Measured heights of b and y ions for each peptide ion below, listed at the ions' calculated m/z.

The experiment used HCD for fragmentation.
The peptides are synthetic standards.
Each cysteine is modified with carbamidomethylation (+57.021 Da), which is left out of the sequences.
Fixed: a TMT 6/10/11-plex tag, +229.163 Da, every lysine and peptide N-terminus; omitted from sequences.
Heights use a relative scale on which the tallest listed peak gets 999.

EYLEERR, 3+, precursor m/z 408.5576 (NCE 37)
166.114 440 y2(2+)
175.119 669 y1
230.635 909 y3(2+)
295.156 50 y4(2+)
331.220 260 y2
351.698 90 y5(2+)
359.213 969 b1
433.230 250 y6(2+)
522.276 999 b2
635.360 320 b3
764.403 200 b4
893.445 50 b5

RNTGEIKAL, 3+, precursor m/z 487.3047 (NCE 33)
132.102 247 y1
193.639 111 b1(2+)
203.139 321 y2
250.661 259 b2(2+)
301.185 62 b3(2+)
329.695 111 b4(2+)
394.217 999 b5(2+)
450.759 259 b6(2+)
560.397 864 y3
629.388 296 b7(2+)
664.906 111 b8(2+)
673.481 419 y4
787.426 136 b5
802.524 99 y5
859.545 136 y6
960.593 86 y7

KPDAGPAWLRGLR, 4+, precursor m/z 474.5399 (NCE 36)
175.119 340 y1
251.166 10 y4(2+)
288.203 10 y2
294.218 350 b1(2+)
307.708 20 y5(2+)
345.224 110 y3
400.258 430 b3(2+)
435.776 70 b4(2+)
464.287 599 b5(2+)
484.793 50 y8(2+)
501.326 20 y4
512.813 50 b6(2+)
513.304 90 y9(2+)
517.645 40 b10(3+)
536.652 30 b11(3+)
548.332 410 b7(2+)
548.822 999 y10(2+)
574.347 110 b12(3+)
587.428 50 b1
606.336 80 y11(2+)
641.371 100 b8(2+)
654.862 500 y12(2+)
697.913 30 b9(2+)
1095.656 20 b7
1096.637 20 y10